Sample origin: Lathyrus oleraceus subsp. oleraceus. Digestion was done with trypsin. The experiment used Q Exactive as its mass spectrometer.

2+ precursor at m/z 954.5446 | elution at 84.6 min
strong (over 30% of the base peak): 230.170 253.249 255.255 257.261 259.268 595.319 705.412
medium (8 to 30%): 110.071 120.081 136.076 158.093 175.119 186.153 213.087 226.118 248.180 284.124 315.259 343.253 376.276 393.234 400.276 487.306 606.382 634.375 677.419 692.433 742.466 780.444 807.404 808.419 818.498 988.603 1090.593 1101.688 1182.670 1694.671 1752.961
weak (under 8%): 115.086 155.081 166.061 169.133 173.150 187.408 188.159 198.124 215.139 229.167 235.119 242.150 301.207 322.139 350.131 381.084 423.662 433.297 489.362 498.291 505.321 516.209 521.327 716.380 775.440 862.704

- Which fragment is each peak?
  y1 +R: 175.12
y5: 595.32
y7 +PD: 807.40
y10 +IGL: 1090.59
b1 +[+229.1629]-L: 343.25
b2 +G: 400.28
b3 +S: 487.31
b4 +F: 634.38
b5 +A: 705.41
b6 +L: 818.50
b8 +IG: 988.60
b9 +L: 1101.69
y1-NH3: 158.09
a1: 315.26
a4: 606.38
a5: 677.42
int. PDA: 284.12
int. AYS: 322.14
imm(F): 120.08
imm(Y): 136.08
whole tag: 230.17

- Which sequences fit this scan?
  [+229.1629]-LGSFALIGLPDAYSVR
Confidence: near certain, 99%